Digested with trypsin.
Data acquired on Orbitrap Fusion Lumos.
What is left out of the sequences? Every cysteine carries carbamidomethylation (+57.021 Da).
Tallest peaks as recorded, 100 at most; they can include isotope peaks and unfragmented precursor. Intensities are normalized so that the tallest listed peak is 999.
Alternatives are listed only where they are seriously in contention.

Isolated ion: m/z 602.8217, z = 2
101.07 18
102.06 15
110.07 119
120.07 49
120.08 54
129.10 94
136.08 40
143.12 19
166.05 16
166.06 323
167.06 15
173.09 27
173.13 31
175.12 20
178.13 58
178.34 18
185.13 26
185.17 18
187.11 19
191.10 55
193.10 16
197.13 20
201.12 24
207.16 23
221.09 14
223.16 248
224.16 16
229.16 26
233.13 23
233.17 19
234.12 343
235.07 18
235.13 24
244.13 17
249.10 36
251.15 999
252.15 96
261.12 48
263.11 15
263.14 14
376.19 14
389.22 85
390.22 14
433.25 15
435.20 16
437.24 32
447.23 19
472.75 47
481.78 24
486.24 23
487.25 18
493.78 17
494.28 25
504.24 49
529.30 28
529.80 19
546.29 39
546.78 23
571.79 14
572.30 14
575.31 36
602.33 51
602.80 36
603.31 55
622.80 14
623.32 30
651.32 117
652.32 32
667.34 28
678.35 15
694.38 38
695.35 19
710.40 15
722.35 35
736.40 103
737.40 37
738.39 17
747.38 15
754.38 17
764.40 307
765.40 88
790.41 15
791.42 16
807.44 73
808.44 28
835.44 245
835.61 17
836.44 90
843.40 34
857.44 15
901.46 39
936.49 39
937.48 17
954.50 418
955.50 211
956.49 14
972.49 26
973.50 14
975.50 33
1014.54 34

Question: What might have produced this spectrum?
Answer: LHPYKDFIAT
Match confidence: high, 99%

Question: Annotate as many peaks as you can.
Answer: y1-H2O at 102.06, immonium H at 110.07, y1 at 120.07, immonium F at 120.08, immonium Y at 136.08, y2-H2O at 173.09, int(IA) at 185.13, y2 at 191.10, a2 at 223.16, a2 iso1 at 224.16, int(PY-CO) at 233.13, int(KD) at 244.13, b2 at 251.15, b2 iso1 at 252.15, int(PY) at 261.12, int(DFI) at 376.19, int(PYK) at 389.22, int(PYK) iso1 at 390.22, y4-H2O at 433.25, int(DFIA) at 447.23, y9++ at 546.29, y9++ iso1 at 546.78, int(PYKDF) at 651.32, int(PYKDF) iso1 at 652.32, y6 at 694.38, b6 at 754.38, int(PYKDFI) at 764.40, int(PYKDFI) iso1 at 765.40, y7 at 857.44, b7 at 901.46, y8-H2O at 936.49, y8-H2O iso1 at 937.48, y8 at 954.50, y8 iso1 at 955.50, b8 at 1014.54

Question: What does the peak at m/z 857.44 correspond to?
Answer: Assignment for m/z 857.44: y7, i.e. the last 7 residues (YKDFIAT), charge 1+.

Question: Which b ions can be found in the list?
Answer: b2, b6, b7 and b8.